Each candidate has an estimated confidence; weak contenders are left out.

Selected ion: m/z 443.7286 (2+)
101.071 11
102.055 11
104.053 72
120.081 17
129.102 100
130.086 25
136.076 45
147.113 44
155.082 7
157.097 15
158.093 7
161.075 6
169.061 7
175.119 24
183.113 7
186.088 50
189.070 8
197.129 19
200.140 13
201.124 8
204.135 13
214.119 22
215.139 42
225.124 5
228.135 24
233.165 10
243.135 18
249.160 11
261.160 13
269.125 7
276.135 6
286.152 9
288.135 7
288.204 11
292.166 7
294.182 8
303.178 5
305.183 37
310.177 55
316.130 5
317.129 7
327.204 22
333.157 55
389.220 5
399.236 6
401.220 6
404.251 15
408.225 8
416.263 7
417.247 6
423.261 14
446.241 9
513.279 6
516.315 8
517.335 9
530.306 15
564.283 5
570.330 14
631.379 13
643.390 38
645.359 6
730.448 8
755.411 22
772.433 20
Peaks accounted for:
- y1 +K, 147.113
- y2 +Y, 310.177
- y3 +L, 423.261
- y4 +F, 570.330
- y6 +GQ, 755.411
- b2 +MG, 189.070
- b3 +Q, 317.129
- y1-H2O, 129.102
- y1-NH3, 130.086
- y2-H2O, 292.166
- a2, 161.075
- int GQF, 333.157
- int QFL, 389.220
- int GQFL, 446.241
- imm Q, 101.071
- imm M, 104.053
- imm F, 120.081
- imm Y, 136.076
Candidate: MGQFLYK (secure)
PTMs: none; Calculated mass: 885.4419 Da; Intensity explained: 46%; Bonds covered: 6 of 6; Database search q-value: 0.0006; Observed mass: 885.443 Da; Residues the ladder does not order: none
Probably co-isolated: IELNLQR, 2+, precursor 443.26. Ions: y1 175.119, b2 243.135, y2 303.178, y3 416.263, y4 530.306, y5 643.390, y6 772.433

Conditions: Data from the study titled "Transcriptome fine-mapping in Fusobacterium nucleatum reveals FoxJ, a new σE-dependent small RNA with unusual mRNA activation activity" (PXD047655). The sample is from Fusobacterium nucleatum subsp. nucleatum ATCC 23726. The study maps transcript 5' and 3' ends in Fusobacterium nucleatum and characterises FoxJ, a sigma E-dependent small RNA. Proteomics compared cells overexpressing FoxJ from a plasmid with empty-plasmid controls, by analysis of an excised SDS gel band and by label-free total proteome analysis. Conditions of this sample: strain: ATCC 23726; material: cells; genome: NZ_CP028109.1. The protease here was trypsin. The measurements used Orbitrap Fusion as the mass spectrometer and HCD for fragmentation.